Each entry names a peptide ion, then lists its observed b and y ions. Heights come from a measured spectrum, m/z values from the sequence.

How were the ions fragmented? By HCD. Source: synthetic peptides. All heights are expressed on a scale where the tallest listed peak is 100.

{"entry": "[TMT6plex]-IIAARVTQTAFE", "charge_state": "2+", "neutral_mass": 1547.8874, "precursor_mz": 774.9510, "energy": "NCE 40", "mzs": [148.06, 295.13, 343.25, 427.29, 456.34, 477.82, 527.38, 541.85, 592.37, 598.41, 627.89, 701.42, 754.51, 951.49, 954.63, 1022.53, 1082.69, 1093.56, 1183.74, 1206.65, 1254.77], "intensities": [15, 39, 100, 3, 46, 5, 44, 13, 42, 31, 34, 17, 7, 5, 5, 8, 3, 22, 4, 37, 4], "ann": ["y1+", "y2+", "b1+", "b6++", "b2+", "b7++", "b3+", "b8++", "b9++", "b4+", "b10++", "b11++", "b5+", "y8+", "b7+", "y9+", "b8+", "y10+", "b9+", "y11+", "b10+"]}

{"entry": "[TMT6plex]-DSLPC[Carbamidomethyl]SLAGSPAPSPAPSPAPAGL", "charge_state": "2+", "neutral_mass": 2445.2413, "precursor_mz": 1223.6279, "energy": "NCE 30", "mzs": [189.12, 260.16, 345.20, 357.21, 428.25, 432.23, 525.30, 545.31, 612.34, 709.39, 780.43, 802.40, 877.48, 889.43, 964.51, 1002.51, 1061.56, 1073.55, 1130.57, 1132.60, 1217.60, 1229.65, 1314.66, 1316.68, 1373.71, 1385.69, 1444.74, 1569.78, 1737.87, 1921.95], "intensities": [2, 4, 6, 100, 4, 7, 58, 31, 4, 79, 2, 6, 42, 10, 2, 20, 38, 30, 17, 1, 58, 24, 2, 3, 4, 45, 2, 16, 21, 4], "ann": ["y2+", "y3+", "b1+", "y4+", "y5+", "b2+", "y6+", "b3+", "y7+", "y8+", "y9+", "b5+", "y10+", "b6+", "y11+", "b7+", "y12+", "b8+", "b9+", "y13+", "b10+", "y14+", "b11+", "y15+", "y16+", "b12+", "y17+", "b14+", "b16+", "b18+"]}

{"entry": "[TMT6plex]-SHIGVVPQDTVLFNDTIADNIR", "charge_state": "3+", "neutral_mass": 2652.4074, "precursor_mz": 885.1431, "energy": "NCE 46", "mzs": [175.12, 227.63, 284.18, 288.20, 312.69, 317.20, 362.22, 402.25, 411.76, 454.26, 517.27, 567.35, 581.82, 588.31, 624.37, 701.39, 723.44, 802.44, 822.50, 917.47, 1031.51, 1178.58, 1291.66], "intensities": [29, 6, 6, 7, 53, 27, 20, 43, 5, 100, 5, 35, 1, 10, 95, 7, 75, 19, 35, 5, 6, 6, 4], "ann": ["y1+", "b2++", "b3++", "y2+", "b4++", "b1+", "b5++", "y3+", "b6++", "b2+", "y4+", "b3+", "b9++", "y5+", "b4+", "y6+", "b5+", "y7+", "b6+", "y8+", "y9+", "y10+", "y11+"]}

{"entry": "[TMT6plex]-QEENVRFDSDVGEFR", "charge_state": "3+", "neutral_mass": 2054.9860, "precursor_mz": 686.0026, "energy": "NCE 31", "mzs": [120.08, 175.12, 322.19, 358.23, 487.27, 493.27, 508.25, 607.32, 616.31, 624.31, 725.34, 730.36, 803.39, 809.38, 867.91], "intensities": [17, 25, 100, 8, 8, 12, 4, 38, 8, 33, 33, 4, 4, 8, 17], "ann": ["imm(F)", "y1+", "y2+", "b1+", "b2+", "b6++", "y4+", "y5+", "b3+", "b8++", "b10++", "b4+", "b12++", "y7+", "b13++"]}

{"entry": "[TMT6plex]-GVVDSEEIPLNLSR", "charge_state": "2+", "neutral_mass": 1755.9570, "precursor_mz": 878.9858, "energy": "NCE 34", "mzs": [175.12, 287.19, 375.24, 386.26, 485.33, 600.36, 699.41, 812.50, 816.43, 941.54, 945.47, 1058.56, 1157.62, 1272.64, 1371.71], "intensities": [33, 22, 22, 56, 33, 100, 33, 22, 22, 11, 56, 56, 78, 22, 22], "ann": ["y1+", "b1+", "y3+", "b2+", "b3+", "b4+", "y6+", "y7+", "b6+", "y8+", "b7+", "b8+", "y10+", "y11+", "y12+"]}

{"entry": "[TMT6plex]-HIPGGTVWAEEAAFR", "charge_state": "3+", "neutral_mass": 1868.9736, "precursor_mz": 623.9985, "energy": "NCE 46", "mzs": [175.12, 240.66, 317.70, 322.19, 346.21, 367.23, 393.22, 396.73, 464.26, 480.31, 577.37, 593.30, 634.39, 691.41, 722.35, 792.46, 793.38, 891.52, 979.46], "intensities": [22, 1, 3, 5, 5, 100, 5, 2, 16, 81, 1, 12, 3, 8, 9, 6, 17, 2, 8], "ann": ["y1+", "b2++", "b4++", "y2+", "b5++", "b1+", "y3+", "b6++", "y4+", "b2+", "b3+", "y5+", "b4+", "b5+", "y6+", "b6+", "y7+", "b7+", "y8+"]}

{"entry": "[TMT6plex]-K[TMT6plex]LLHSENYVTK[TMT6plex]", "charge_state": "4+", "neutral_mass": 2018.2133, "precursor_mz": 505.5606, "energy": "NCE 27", "mzs": [239.17, 288.70, 317.56, 346.57, 376.28, 389.58, 407.30, 427.60, 475.83, 477.32, 481.95, 514.97, 519.35, 548.66, 576.39, 583.87, 640.89, 722.42, 739.46, 771.96, 853.50], "intensities": [5, 3, 1, 2, 15, 9, 2, 47, 9, 100, 65, 10, 3, 3, 20, 9, 25, 23, 3, 2, 2], "ann": ["y2++", "y3++", "b4+++", "b5+++", "y1+", "b6+++", "b3++", "b7+++", "b4++", "y2+", "b8+++", "b9+++", "b5++", "b10+++", "y3+", "b6++", "b7++", "b8++", "y4+", "b9++", "y5+"]}

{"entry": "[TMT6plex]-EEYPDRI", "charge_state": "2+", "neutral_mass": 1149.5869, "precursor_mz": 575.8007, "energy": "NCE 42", "mzs": [132.10, 288.20, 359.21, 403.23, 488.26, 500.28, 510.25, 651.32, 663.35, 748.37, 792.39, 863.40], "intensities": [5, 66, 36, 2, 100, 11, 10, 81, 24, 2, 13, 54], "ann": ["y1+", "y2+", "b1+", "y3+", "b2+", "y4+", "b6++", "b3+", "y5+", "b4+", "y6+", "b5+"]}

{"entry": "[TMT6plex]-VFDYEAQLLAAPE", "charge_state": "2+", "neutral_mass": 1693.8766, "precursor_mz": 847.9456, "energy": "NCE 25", "mzs": [245.11, 316.15, 387.19, 591.33, 754.40, 883.44, 954.48, 1082.54, 1195.62, 1308.70, 1379.74, 1450.78], "intensities": [100, 13, 1, 3, 2, 7, 3, 12, 8, 5, 7, 11], "ann": ["y2+", "y3+", "y4+", "b3+", "b4+", "b5+", "b6+", "b7+", "b8+", "b9+", "b10+", "b11+"]}